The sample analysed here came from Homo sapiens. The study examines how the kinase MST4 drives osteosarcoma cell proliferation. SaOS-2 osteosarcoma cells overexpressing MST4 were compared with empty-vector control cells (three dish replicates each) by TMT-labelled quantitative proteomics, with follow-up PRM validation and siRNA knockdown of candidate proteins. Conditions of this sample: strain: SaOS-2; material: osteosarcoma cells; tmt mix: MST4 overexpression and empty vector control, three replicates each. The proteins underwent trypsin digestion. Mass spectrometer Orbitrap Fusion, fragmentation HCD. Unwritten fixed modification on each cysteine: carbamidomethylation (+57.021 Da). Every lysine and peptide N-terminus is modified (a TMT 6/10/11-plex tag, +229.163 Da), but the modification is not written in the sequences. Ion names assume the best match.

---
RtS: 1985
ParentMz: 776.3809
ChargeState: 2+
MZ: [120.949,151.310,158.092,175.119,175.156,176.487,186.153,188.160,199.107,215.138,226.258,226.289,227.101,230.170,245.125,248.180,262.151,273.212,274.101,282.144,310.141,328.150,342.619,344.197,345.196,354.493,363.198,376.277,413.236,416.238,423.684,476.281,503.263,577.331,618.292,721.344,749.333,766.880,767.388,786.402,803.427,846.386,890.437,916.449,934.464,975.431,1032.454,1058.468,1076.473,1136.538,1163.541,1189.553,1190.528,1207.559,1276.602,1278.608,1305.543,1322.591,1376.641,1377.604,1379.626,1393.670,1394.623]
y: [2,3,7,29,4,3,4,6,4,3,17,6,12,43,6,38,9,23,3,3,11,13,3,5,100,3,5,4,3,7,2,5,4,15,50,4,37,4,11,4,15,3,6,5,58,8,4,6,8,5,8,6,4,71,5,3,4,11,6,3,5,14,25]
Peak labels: b1 at 345.196; y11 at 1207.559; y8 at 934.464; b4 at 618.292; cleaved tag at 230.170; b5 at 749.333; y1 at 175.119; y7 at 803.427; y5 at 577.331; int. PET at 328.150; int. PE at 227.101; int. PET-H2O at 310.141; y2 at 262.151; b7 at 975.431; b8 at 1076.473; b2 at 416.238; y1-NH3 at 158.092; y2-NH3 at 245.125; b8-H2O at 1058.468; b9 at 1189.553; y8-H2O at 916.449; y4 at 476.281; y3 at 363.198; y11-NH3 at 1190.528; int. PE-CO at 199.107; y7-NH3 at 786.402; b3 at 503.263; y9-NH3 at 1032.454; b6 at 846.386; int. TI at 215.138; int. ASD at 274.101
Peptide: N[Deamidated]ASDMPETITSR (confidence 99%)
Elemental formula: C60[13C]4H107N16[15N]O25S
Matched intensity: 70%
Bond coverage: 11 of 11
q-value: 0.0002
Protein match: Signal peptide peptidase (HM13, Q8TCT9)
Residues: 62-73
Precursor neutral mass: 1550.747 Da
Order not shown by the fragments: none